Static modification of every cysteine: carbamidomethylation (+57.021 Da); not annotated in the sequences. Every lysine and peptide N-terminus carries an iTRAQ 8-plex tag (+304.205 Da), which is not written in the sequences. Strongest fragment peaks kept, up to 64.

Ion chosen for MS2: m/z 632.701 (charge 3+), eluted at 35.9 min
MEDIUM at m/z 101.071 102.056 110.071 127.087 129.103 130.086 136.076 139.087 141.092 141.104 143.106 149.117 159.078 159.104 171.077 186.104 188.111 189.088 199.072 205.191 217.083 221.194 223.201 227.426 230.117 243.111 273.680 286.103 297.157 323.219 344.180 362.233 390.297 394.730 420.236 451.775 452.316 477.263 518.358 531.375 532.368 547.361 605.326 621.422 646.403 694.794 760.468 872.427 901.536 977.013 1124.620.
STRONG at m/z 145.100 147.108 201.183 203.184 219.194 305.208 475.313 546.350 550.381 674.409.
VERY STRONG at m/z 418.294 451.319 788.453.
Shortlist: {"LGAQNLSESAAVK": "99%"}
Modified residues: only the fixed ones
Elemental formula: C68[13C]14H142N22[15N]2O26
Calculated mass: 1895.0937 Da
Bonds covered: 9 of 12
Residues the ladder does not order: S7-A10
Explained peaks: {"imm Q": 101.071, "imm E": 102.056, "a1": 390.297, "b1": 418.294, "y1": 451.319, "b2": 475.313, "a3": 518.358, "b3": 546.350, "y2": 550.381, "y3": 621.422, "b4": 674.409, "b5": 788.453, "b6": 901.536}

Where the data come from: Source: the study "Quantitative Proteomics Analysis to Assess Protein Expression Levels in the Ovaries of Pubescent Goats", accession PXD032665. The sample was obtained from Capra hircus. Recorded for this sample: strain: Anhui white goat; material: ovary; itraq mix: prepubertal and pubertal ovaries. Peptides were produced with trypsin as the protease. The instrument was Q Exactive HF.